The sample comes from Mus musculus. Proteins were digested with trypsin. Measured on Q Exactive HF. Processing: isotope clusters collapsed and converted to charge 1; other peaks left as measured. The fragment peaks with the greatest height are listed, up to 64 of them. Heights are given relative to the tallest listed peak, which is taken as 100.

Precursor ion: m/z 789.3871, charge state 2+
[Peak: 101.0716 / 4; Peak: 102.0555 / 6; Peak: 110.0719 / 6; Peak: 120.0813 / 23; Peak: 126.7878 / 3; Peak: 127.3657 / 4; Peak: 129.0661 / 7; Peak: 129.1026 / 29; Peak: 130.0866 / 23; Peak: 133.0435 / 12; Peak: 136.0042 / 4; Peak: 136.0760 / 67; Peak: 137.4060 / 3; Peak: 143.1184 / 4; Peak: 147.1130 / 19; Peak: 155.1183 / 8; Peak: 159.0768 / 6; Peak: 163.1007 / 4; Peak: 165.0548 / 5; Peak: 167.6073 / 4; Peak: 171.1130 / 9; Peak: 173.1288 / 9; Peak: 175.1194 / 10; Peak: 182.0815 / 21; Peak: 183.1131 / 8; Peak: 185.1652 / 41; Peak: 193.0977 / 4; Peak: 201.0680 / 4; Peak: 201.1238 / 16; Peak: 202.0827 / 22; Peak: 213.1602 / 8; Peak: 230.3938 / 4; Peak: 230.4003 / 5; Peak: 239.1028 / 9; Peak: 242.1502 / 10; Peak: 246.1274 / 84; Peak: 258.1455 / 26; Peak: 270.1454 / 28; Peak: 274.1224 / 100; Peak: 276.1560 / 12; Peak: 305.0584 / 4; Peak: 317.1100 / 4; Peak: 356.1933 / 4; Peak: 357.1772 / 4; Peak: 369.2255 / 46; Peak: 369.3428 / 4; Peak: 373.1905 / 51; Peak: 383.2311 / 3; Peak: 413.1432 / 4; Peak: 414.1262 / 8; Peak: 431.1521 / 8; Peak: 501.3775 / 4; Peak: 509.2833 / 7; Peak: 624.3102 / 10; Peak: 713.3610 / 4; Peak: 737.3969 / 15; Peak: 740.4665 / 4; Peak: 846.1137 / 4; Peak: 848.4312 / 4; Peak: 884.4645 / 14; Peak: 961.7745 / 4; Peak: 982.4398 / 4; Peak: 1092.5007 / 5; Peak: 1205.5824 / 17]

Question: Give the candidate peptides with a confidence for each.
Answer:
- C[Carbamidomethyl]LVIDEADRMVEK - high, 99%

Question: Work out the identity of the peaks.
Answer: 274.1224 b2, 246.1274 a2, 373.1905 b3, 129.1026 y1-H2O, 258.1455 y2-H2O, 130.0866 y1-NH3, 147.1130 y1, 1205.5824 y10, 276.1560 y2, 133.0435 a1, 102.0555 E immonium, 1092.5007 y9, 848.4312 y7

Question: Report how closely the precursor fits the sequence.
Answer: Computed m/z 789.3867, giving +0.5 ppm error.

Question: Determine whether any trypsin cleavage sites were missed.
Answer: Number missed: 1, directly after R9.